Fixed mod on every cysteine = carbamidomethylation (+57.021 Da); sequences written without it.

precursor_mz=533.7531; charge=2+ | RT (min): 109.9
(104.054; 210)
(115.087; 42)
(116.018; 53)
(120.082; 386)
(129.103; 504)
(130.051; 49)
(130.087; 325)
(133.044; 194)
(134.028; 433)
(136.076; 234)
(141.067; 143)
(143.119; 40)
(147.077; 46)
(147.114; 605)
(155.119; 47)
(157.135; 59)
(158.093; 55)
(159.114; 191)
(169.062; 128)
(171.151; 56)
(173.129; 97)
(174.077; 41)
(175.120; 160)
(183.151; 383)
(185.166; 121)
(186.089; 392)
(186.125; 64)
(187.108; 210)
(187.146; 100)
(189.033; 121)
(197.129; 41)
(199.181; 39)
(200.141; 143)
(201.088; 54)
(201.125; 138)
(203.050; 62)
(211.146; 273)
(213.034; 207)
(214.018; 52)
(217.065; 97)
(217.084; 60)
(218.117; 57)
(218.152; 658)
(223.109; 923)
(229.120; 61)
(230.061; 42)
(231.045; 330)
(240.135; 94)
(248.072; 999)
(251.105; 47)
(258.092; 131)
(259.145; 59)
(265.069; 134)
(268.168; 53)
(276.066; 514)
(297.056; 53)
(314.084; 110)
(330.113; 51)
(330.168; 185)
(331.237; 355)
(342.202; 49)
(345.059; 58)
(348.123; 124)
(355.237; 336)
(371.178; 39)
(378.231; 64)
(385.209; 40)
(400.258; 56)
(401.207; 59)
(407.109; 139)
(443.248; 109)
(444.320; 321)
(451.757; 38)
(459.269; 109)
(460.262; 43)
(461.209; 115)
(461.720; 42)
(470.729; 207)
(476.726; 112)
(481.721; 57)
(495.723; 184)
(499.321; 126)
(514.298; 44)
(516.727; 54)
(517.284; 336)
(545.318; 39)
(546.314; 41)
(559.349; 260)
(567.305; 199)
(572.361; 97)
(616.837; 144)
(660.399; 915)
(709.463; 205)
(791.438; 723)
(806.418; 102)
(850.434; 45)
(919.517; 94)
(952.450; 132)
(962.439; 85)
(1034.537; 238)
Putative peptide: N(deam)CMTDLLAK
P(correct): 99%
Close rivals: nothing close
Elemental formula: C43H75N11O16S2
Monoisotopic mass: 1065.4835 Da
Precursor error: +7.7 ppm
Explained intensity: 43%
Measured neutral mass: 1065.492 Da
Residues the ladder does not order: N1-C2
Peak assignments:
imm M	104.054
y1-H2O	129.103
y1-NH3	130.087
imm C(cam)	133.044
y1	147.114
y2-H2O	200.141
y2-NH3	201.125
y2	218.152
a2	248.072
b2	276.066
int MTD-H2O	330.113
int TDL	330.168
y3	331.237
int DLL	342.202
int MTD	348.123
b3	407.109
y4	444.320
int MTDL	461.209
y5	559.349
y6	660.399
y7	791.438

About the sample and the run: Species sampled: Homo sapiens. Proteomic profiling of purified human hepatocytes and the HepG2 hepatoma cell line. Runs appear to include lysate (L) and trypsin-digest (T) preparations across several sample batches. Sample conditions: method: Q Exactive, LC-MS/MS. The enzyme used for digestion was trypsin. Fragmentation technique: HCD.